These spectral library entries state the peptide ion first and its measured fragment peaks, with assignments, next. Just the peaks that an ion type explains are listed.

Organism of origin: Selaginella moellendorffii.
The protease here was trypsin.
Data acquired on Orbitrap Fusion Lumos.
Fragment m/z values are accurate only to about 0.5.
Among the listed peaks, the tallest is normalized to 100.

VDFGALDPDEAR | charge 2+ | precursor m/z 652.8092
m/z = 490.33 intensity = 27.3 ann = y4+ or b5+;
m/z = 546.07 intensity = 83.2 ann = y10++;
m/z = 585.53 intensity = 9.3 ann = b6-H2O+;
m/z = 587.41 intensity = 73.6 ann = y5+;
m/z = 588.34 intensity = 11.1 ann = y5+ iso1;
m/z = 603.50 intensity = 46.2 ann = b6+;
m/z = 604.35 intensity = 12.1 ann = b6+ iso1;
m/z = 644.14 intensity = 69.6 ann = precursor-H2O++;
m/z = 702.48 intensity = 100.0 ann = y6+;
m/z = 703.47 intensity = 19.3 ann = y6+ iso1;
m/z = 718.52 intensity = 43.4 ann = b7+;
m/z = 719.58 intensity = 12.9 ann = b7+ iso1;
m/z = 815.57 intensity = 84.0 ann = y7+;
m/z = 816.61 intensity = 25.1 ann = y7+ iso1;
m/z = 886.66 intensity = 20.5 ann = y8+;
m/z = 943.72 intensity = 29.0 ann = y9+;
m/z = 944.61 intensity = 14.6 ann = y9+ iso1;
m/z = 1090.77 intensity = 7.5 ann = y10+
Estimated confidence: confident, 99%

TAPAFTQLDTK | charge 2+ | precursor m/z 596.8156
m/z = 488.42 intensity = 2.1 ann = b5+;
m/z = 511.04 intensity = 100.0 ann = y9++;
m/z = 587.99 intensity = 13.6 ann = precursor-H2O++;
m/z = 705.47 intensity = 3.5 ann = y6+;
m/z = 812.71 intensity = 3.3 ann = b8-H2O+;
m/z = 813.73 intensity = 1.3 ann = b8-H2O+ iso1;
m/z = 830.74 intensity = 2.7 ann = b8+;
m/z = 852.61 intensity = 2.9 ann = y7+;
m/z = 905.66 intensity = 3.1 ann = y8-H2O+;
m/z = 1020.71 intensity = 7.1 ann = y9+;
m/z = 1021.78 intensity = 3.8 ann = y9+ iso1
Estimated confidence: confident, 99%

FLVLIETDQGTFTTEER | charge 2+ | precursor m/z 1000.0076
m/z = 534.46 intensity = 31.1 ann = y4+;
m/z = 635.60 intensity = 32.9 ann = y5+;
m/z = 782.49 intensity = 51.3 ann = y6+;
m/z = 883.67 intensity = 38.3 ann = y7+;
m/z = 931.78 intensity = 35.1 ann = b8+;
m/z = 940.66 intensity = 91.8 ann = y8+;
m/z = 1059.78 intensity = 41.6 ann = b9+;
m/z = 1068.83 intensity = 31.2 ann = y9+;
m/z = 1183.76 intensity = 38.7 ann = y10+;
m/z = 1217.81 intensity = 36.8 ann = b11+;
m/z = 1284.79 intensity = 76.0 ann = y11+;
m/z = 1346.98 intensity = 33.6 ann = b12-H2O+;
m/z = 1413.86 intensity = 100.0 ann = y12+;
m/z = 1415.00 intensity = 37.4 ann = y12+ iso1
Estimated confidence: confident, 99%

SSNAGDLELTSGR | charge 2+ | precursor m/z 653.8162
m/z = 289.21 intensity = 9.8 ann = b3+;
m/z = 319.23 intensity = 11.9 ann = y3+;
m/z = 360.23 intensity = 8.5 ann = b4+;
m/z = 420.29 intensity = 20.8 ann = y4+;
m/z = 532.36 intensity = 9.3 ann = b6+;
m/z = 533.37 intensity = 30.9 ann = y5+;
m/z = 534.40 intensity = 8.3 ann = y5+ iso1;
m/z = 567.05 intensity = 26.0 ann = y11++;
m/z = 610.41 intensity = 7.1 ann = y12++;
m/z = 645.10 intensity = 100.0 ann = precursor-H2O++;
m/z = 662.53 intensity = 22.4 ann = y6+;
m/z = 663.45 intensity = 9.7 ann = y6+ iso1;
m/z = 757.50 intensity = 9.5 ann = b8-NH3+ or y7-H2O+;
m/z = 774.60 intensity = 12.9 ann = b8+;
m/z = 775.56 intensity = 27.6 ann = y7+;
m/z = 776.68 intensity = 9.0 ann = y7+ iso1;
m/z = 887.60 intensity = 9.0 ann = b9+;
m/z = 890.75 intensity = 15.6 ann = y8+;
m/z = 891.72 intensity = 8.0 ann = y8+ iso1;
m/z = 947.77 intensity = 50.1 ann = y9+;
m/z = 948.66 intensity = 15.0 ann = y9+ iso1;
m/z = 988.67 intensity = 9.4 ann = b10+;
m/z = 1018.76 intensity = 13.9 ann = y10+
Estimated confidence: confident, 99%